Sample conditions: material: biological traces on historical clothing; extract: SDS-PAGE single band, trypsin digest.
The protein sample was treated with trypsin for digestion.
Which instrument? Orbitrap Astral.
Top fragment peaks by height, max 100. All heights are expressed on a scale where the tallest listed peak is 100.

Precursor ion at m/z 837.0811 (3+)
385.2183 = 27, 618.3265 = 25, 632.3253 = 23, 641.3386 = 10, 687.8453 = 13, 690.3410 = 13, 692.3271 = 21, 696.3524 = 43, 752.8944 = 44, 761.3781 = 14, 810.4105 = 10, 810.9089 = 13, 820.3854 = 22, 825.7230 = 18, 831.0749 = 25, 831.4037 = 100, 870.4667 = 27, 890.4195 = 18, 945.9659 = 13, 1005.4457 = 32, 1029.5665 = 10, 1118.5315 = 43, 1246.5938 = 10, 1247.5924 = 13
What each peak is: 690.34 [y6]; 761.38 [y7]; 890.42 [y8]; 1005.45 [y9]; 1118.53 [y10]; 1246.59 [y11]; 692.33 [y12(2+)]; 820.39 [y15(2+)]; 385.22 [b3]; 870.47 [b7]; 632.33 [b11(2+)]; 696.35 [b12(2+)]; 752.89 [b13(2+)]; 810.41 [b14(2+)]; 945.97 [b17(2+)]; 687.85 [b12-17(2+)]; 831.07 [p-18(3+)]; 831.40 [p-17(3+)]; 810.91 [b14(2+) 13C]; 1247.59 [y11 13C]
Putative peptide: RIDKELDAANHQIDEAAEEVSR - tentative, 45%; else RIDKELDAANHQLDEAAEEVSR - tentative, 45%
Measured neutral mass: 2508.221 Da